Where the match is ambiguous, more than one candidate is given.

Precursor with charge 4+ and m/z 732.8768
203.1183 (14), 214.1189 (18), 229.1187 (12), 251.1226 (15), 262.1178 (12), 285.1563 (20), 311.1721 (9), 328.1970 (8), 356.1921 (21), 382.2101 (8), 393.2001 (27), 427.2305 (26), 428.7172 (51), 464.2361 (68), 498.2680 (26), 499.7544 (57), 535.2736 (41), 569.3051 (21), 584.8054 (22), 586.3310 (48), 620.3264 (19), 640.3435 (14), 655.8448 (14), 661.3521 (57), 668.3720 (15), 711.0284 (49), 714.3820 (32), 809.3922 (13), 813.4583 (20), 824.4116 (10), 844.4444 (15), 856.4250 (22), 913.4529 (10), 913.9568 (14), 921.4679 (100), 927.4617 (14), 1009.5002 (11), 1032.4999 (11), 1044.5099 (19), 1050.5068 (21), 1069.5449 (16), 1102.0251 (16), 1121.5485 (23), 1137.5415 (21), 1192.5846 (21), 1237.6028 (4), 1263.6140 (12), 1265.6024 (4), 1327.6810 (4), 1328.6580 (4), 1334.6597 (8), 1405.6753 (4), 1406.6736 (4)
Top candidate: AGSREAAAAAAAAVAAAAAAAAAAEPYPASGTTK (confidence 99%)
Mods: none | Chemical formula: C124H202N38O44 | Calculated mass: 2927.4737 Da | Share of listed intensity explained: 58% | Bonds covered: 17 of 33 | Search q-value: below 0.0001 | Stretches of unproven order: A1-E5, P28-K34
Assigned peaks:
214.12,int AAA
251.12,b5++
285.16,int AAAA
393.20,b9++
428.72,b10++
464.24,b11++
499.75,b12++
535.27,b13++
584.81,b14++
620.33,b15++
655.84,b16++
661.35,y7
824.41,y8
856.43,b10
921.47,y9
927.46,b11
1032.50,y10-H2O
1050.51,y10
1069.54,b13
1121.55,y11
1192.58,y12
1263.61,y13
1334.66,y14

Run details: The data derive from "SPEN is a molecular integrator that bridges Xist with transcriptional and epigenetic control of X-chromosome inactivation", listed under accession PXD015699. The sample was prepared from Mus musculus. Sample conditions: material: nuclear extract; extract: GFP-trap immunoprecipitate. The protein sample was treated with trypsin for digestion. Note that the data were acquired on Q Exactive HF-X with HCD fragmentation.